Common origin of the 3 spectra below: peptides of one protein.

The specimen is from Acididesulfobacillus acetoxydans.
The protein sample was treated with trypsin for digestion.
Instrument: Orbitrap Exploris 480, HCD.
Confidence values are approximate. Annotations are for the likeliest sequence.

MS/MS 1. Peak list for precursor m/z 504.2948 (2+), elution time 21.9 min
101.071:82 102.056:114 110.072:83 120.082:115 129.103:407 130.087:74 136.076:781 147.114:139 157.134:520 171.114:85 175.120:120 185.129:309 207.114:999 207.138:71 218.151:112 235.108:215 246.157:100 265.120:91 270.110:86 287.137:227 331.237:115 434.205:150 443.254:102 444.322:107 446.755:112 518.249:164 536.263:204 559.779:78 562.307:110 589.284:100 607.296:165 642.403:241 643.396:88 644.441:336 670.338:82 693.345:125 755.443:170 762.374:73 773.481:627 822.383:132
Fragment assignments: 147.114 y_1 +K, 218.151 y_2 +A, 331.237 y_3 +L, 444.322 y_4 +L, 644.441 y_6 +TV, 773.481 y_7 +E, 235.108 b_2 +AY, 129.103 y_1-H2O, 130.087 y_1-NH3, 207.114 a_2, 443.254 ETVL internal, 102.056 imm(E), 136.076 imm(Y)
Ranked matches:
  AYETVLLAK | confident, 99%
Probably co-isolated: LAEMKFPNG/2 at m/z 503.76, with 185.129 b_2, 287.137 y_3, 434.205 y_4, 562.307 y_5, 693.345 y_6, 822.383 y_7

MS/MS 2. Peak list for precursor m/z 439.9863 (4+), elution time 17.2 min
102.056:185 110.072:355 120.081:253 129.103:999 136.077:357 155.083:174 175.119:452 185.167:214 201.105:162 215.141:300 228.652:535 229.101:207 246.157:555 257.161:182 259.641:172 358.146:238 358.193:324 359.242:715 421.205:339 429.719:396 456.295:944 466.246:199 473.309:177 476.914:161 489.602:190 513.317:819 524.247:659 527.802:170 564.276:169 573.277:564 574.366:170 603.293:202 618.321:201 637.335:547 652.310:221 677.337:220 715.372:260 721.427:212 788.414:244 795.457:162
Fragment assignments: 175.119 y_1 +R, 246.157 y_2 +A, 359.242 y_3 +L, 456.295 y_4 +P, 228.652 y_4^2, 513.317 y_5 +G, 257.161 y_5^2, 603.293 b_5, 788.414 b_7 +GK, 573.277 b_10^2 +PME, 564.276 b_10-H2O^2, 155.083 GP internal, 201.105 PM-CO internal, 229.101 PM internal, 358.146 PME internal, 102.056 imm(E), 136.077 imm(Y)
Ranked matches:
  APRYDGKPMEVGPLAR | confident, 99%

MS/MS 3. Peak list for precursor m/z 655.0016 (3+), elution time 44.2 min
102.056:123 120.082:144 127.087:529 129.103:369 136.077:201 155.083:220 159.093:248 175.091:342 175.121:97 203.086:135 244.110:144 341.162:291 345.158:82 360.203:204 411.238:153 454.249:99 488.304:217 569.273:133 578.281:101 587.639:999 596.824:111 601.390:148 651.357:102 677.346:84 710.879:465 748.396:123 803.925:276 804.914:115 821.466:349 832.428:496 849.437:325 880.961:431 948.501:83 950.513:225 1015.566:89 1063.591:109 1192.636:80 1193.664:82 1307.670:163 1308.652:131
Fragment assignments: 175.121 y_1 +R, 360.203 y_3 +QG, 488.304 y_4 +K, 601.390 y_5 +I, 821.466 y_7 +GY, 411.238 y_7^2, 950.513 y_8 +E, 1063.591 y_9 +L, 1192.636 y_10 +E, 596.824 y_10^2, 1307.670 y_11 +D, 710.879 y_12^2 +L, 803.925 y_13^2 +W, 832.428 y_14^2 +G, 880.961 y_15^2 +P, 587.639 y_15^3, 203.086 b_2 +AM, 175.091 a_2, 127.087 PG-CO internal, 155.083 PG internal, 244.110 GW internal, 341.162 PGW internal, 454.249 PGWL internal, 569.273 PGWLD internal, 102.056 imm(E), 136.077 imm(Y), 159.093 imm(W)
Ranked matches:
  AMPGWLDELEGYIKQGR | confident, 99%

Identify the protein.
Ferredoxin hydrogenase (DEACI_0833, A0A8S0WWC6).

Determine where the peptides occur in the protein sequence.
APRYDGKPMEVGPLAR (336-351), AYETVLLAK (381-389), AMPGWLDELEGYIKQGR (390-406).

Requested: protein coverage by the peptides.
covered=42; length=519 residues; coverage=8%